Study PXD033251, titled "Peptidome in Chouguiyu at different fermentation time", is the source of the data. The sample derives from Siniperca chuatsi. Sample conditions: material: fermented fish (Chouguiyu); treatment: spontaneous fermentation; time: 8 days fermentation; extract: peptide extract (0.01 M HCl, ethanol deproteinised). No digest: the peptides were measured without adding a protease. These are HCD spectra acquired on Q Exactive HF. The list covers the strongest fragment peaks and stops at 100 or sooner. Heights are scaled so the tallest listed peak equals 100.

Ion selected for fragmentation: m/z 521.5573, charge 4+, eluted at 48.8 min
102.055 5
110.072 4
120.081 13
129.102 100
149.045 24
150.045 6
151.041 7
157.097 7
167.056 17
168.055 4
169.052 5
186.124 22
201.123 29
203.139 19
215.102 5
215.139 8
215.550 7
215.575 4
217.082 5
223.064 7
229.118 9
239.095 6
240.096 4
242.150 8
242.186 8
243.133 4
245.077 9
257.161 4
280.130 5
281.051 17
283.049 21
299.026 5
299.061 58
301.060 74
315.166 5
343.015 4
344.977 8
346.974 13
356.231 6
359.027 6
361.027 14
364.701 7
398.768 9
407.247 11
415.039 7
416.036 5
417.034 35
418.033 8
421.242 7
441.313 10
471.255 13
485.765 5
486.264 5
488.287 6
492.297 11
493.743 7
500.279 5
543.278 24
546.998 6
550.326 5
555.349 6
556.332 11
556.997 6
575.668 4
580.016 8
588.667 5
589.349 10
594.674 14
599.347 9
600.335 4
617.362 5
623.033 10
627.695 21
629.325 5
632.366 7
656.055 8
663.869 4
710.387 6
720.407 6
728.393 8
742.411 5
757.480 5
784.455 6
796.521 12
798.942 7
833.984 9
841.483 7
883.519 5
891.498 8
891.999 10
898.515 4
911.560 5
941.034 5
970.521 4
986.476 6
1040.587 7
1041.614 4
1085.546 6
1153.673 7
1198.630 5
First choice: VGKADKEIEDLKIKVVDLA
Confidence: 99%
Close rivals: none found
Modified residues: none
Molecular formula: C93H163N23O30
Theoretical neutral mass: 2082.1936 Da
Precursor mass error: +3.1 ppm
Explained intensity: 34%
Bond coverage: 16 of 18
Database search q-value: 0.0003
Precursor neutral mass: 2082.200 Da
Matched peaks: Imm-E at 102.055, a(2) at 129.102, b(2) at 157.097, y(2) at 203.139, GKA internal at 257.161, KAD internal at 315.166, b(4) at 356.231, b(7)(2+) at 364.701, b(8)(2+) at 421.242, b(5) at 471.255, b(9)(2+) at 485.765, b(9)(2+) M+1 at 486.264, b(10)(2+) at 543.278, b(15)(3+) at 556.332, b(16)(3+) at 589.349, b(6) at 599.347, y(16)(3+) at 600.335, b(17)(3+) at 627.695, b(12)(2+) at 663.869, b(7)-18 at 710.387, b(13)(2+) at 720.407, b(7) at 728.393, y(7) at 757.480, b(14)(2+) at 784.455, b(15)(2+) at 833.984, b(8) at 841.483, b(16)(2+) at 883.519, y(16)-17(2+) at 891.498, y(16)-17(2+) M+1 at 891.999, b(17)(2+) at 941.034, b(9) at 970.521, b(10) at 1085.546, b(11) at 1198.630